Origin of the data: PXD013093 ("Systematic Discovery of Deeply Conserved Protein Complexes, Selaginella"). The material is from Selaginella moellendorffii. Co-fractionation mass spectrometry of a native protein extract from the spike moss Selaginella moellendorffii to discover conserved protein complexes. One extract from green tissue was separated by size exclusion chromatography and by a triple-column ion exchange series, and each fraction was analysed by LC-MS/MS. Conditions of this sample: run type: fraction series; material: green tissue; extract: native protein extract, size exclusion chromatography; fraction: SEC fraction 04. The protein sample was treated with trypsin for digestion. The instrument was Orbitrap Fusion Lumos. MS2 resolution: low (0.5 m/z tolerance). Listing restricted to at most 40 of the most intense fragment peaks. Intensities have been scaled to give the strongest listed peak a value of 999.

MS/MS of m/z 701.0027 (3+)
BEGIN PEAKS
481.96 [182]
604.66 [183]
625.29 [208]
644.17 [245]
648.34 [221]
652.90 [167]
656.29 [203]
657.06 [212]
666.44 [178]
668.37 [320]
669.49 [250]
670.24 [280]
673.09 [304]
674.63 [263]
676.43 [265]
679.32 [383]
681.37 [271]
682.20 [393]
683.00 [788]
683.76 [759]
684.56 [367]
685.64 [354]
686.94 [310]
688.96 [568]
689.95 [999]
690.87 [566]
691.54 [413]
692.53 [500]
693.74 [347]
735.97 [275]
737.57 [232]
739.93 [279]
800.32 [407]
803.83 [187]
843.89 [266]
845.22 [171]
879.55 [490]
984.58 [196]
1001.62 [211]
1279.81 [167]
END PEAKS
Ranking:
1) VSSAASGAGGGGGGGGGGGDVKPEAGK | 60%
Observed mass: 2099.986 Da
What each peak is: y26+++ (668.37) | y17++ (679.32) | y19++ (735.97) | y21++ (800.32) | y22++ (843.89) | y26++ (1001.62)